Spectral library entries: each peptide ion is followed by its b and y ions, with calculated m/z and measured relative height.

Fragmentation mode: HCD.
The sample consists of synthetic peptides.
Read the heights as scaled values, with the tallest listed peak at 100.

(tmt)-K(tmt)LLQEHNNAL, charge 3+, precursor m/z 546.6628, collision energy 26
535.852 : 100% [b5(2+)]
604.382 : 78% [b6(2+)]
661.403 : 35% [b7(2+)]
471.331 : 26% [b4(2+)]
407.302 : 17% [b3(2+)]
132.102 : 9% [y1]
203.139 : 9% [y2]
350.760 : 9% [b2(2+)]
718.425 : 9% [b8(2+)]
294.218 : 4% [b1(2+)]
317.182 : 4% [y3]
431.225 : 4% [y4]
568.284 : 4% [y5]
753.943 : 4% [b9(2+)]

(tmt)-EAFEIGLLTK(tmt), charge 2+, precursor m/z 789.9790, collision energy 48
359.213 : 100% [b1]
430.250 : 69% [b2]
706.361 : 51% [b4]
577.318 : 36% [b3]
376.276 : 35% [y1]
477.323 : 23% [y2]
876.466 : 22% [b6]
590.407 : 11% [y3]
819.445 : 10% [b5]
760.513 : 8% [y5]
989.551 : 4% [b7]
703.492 : 3% [y4]
873.597 : 3% [y6]

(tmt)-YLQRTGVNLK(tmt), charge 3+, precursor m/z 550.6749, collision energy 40
376.276 : 100% [y1]
603.403 : 85% [y3]
393.234 : 58% [b1]
506.318 : 58% [b2]
489.360 : 54% [y2]
634.376 : 48% [b3]
759.493 : 35% [y5]
860.540 : 35% [y6]
581.333 : 29% [b8(2+)]
629.396 : 27% [y9(2+)]
395.742 : 19% [b4(2+)]
702.471 : 10% [y4]
474.777 : 8% [b6(2+)]
572.854 : 8% [y8(2+)]
446.266 : 6% [b5(2+)]
508.824 : 6% [y7(2+)]
1274.742 : 6% [b9]
524.311 : 4% [b7(2+)]
637.875 : 4% [b9(2+)]
790.477 : 4% [b4]
1047.615 : 4% [b7]
1161.658 : 4% [b8]

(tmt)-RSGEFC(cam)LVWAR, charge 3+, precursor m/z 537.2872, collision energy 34
589.813 : 100% [b8(2+)]
531.304 : 97% [y4]
540.279 : 83% [b7(2+)]
175.119 : 69% [y1]
432.235 : 63% [y3]
483.737 : 61% [b6(2+)]
644.388 : 60% [y5]
330.187 : 49% [b4(2+)]
682.853 : 29% [b9(2+)]
804.419 : 27% [y6]
718.371 : 22% [b10(2+)]
403.722 : 18% [b5(2+)]
951.487 : 14% [y7]
246.156 : 12% [y2]
659.367 : 9% [b4]
1079.551 : 9% [b7]
1178.619 : 8% [b8]

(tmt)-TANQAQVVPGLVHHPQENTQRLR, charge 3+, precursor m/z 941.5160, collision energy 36
942.521 : 100% [b7]
1041.589 : 94% [b8]
1141.607 : 64% [y9]
843.452 : 61% [b6]
639.837 : 31% [y10(2+)]
715.394 : 31% [b5]
891.480 : 31% [y15(2+)]
571.307 : 30% [y9(2+)]
644.357 : 30% [b4]
175.119 : 21% [y1]
331.218 : 21% [b1]
1407.816 : 21% [b12]
516.298 : 16% [b3]
772.941 : 16% [b13(2+)]
941.014 : 16% [y16(2+)]
1246.665 : 16% [y22(2+)]
708.366 : 15% [y11(2+)]
1308.747 : 15% [b11]
402.255 : 13% [b2]
787.453 : 12% [y6]
1278.666 : 12% [y10]
1324.715 : 12% [b22(2+)]
1090.096 : 11% [y19(2+)]
841.470 : 10% [b14(2+)]
1054.577 : 9% [y18(2+)]
916.496 : 7% [y7]
990.548 : 7% [y17(2+)]
1195.663 : 7% [b10]
1211.146 : 7% [y21(2+)]
288.203 : 6% [y2]
757.900 : 6% [y12(2+)]
1154.125 : 6% [y20(2+)]
1415.725 : 6% [y11]
1044.554 : 4% [y8]
1781.952 : 4% [y15]